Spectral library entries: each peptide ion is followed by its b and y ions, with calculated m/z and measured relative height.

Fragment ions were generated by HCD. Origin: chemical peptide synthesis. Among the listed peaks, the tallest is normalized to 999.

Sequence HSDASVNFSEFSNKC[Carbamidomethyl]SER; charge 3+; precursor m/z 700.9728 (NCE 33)
175.119 / 348 "y1"
225.098 / 486 "b2"
299.135 / 51 "b6++"
304.162 / 55 "y2"
340.125 / 108 "b3"
340.163 / 47 "y5++"
356.156 / 63 "b7++"
391.194 / 223 "y3"
397.185 / 58 "y6++"
411.162 / 179 "b4"
429.691 / 138 "b8++"
440.701 / 145 "y7++"
473.207 / 52 "b9++"
498.194 / 271 "b5"
514.235 / 284 "y8++"
551.224 / 583 "y4"
578.756 / 53 "y9++"
597.263 / 358 "b6"
622.272 / 224 "y10++"
679.319 / 432 "y5"
695.806 / 128 "y11++"
711.306 / 999 "b7"
752.828 / 194 "y12++"
793.362 / 500 "y6"
802.362 / 56 "y13++"
845.878 / 57 "y14++"
858.374 / 224 "b8"
880.394 / 920 "y7"
881.397 / 369 "y15++"
938.910 / 176 "y16++"
945.406 / 104 "b9"
982.426 / 245 "y17++"
1027.463 / 707 "y8"
1074.449 / 226 "b10"
1156.505 / 467 "y9"
1243.537 / 682 "y10"
1390.606 / 186 "y11"
1422.592 / 49 "b13"
1504.649 / 177 "y12"

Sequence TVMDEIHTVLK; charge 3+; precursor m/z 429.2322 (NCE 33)
147.113 / 915 "y1"
201.123 / 906 "b2"
260.197 / 573 "y2"
299.190 / 152 "y5++"
355.732 / 132 "y6++"
359.265 / 244 "y3"
420.253 / 95 "y7++"
460.313 / 668 "y4"
477.766 / 390 "y8++"
543.287 / 323 "y9++"
597.372 / 999 "y5"
710.456 / 365 "y6"
826.376 / 159 "b7"
839.499 / 316 "y7"
954.525 / 625 "y8"
1085.566 / 39 "y9"

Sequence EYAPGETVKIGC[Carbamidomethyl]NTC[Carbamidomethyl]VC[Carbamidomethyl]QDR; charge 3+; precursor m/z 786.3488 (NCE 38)
175.119 / 955 "y1"
293.113 / 677 "b2"
418.204 / 195 "y3"
578.235 / 569 "y4"
677.304 / 234 "y5"
755.832 / 218 "y12++"
837.334 / 217 "y6"
855.890 / 174 "y14++"
948.922 / 181 "y16++"
997.448 / 115 "y17++"
1052.425 / 176 "y8"
1269.477 / 999 "y10"
1382.561 / 564 "y11"

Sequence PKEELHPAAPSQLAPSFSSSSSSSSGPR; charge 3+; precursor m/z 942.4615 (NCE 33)
175.119 / 44 "y1"
226.155 / 62 "b2"
272.172 / 26 "y2"
355.198 / 18 "b3"
416.222 / 31 "b7++"
416.225 / 31 "y4"
451.740 / 22 "b8++"
484.240 / 34 "b4"
487.259 / 87 "b9++"
503.257 / 25 "y5"
535.785 / 19 "b10++"
579.301 / 62 "b11++"
590.289 / 31 "y6"
597.324 / 32 "b5"
643.330 / 248 "b12++"
677.321 / 86 "y7"
678.805 / 283 "y14++"
699.872 / 214 "b13++"
714.323 / 56 "y15++"
734.383 / 311 "b6"
735.391 / 308 "b14++"
764.353 / 122 "y8"
851.385 / 141 "y9"
902.473 / 57 "b8"
938.417 / 203 "y10"
973.510 / 209 "b9"
1025.449 / 316 "y11"
1046.501 / 26 "y22++"
1157.595 / 33 "b11"
1172.518 / 132 "y12"
1259.550 / 161 "y13"
1285.654 / 106 "b12"
1356.603 / 999 "y14"
1398.738 / 57 "b13"
1427.640 / 142 "y15"
1469.775 / 161 "b14"
1540.724 / 33 "y16"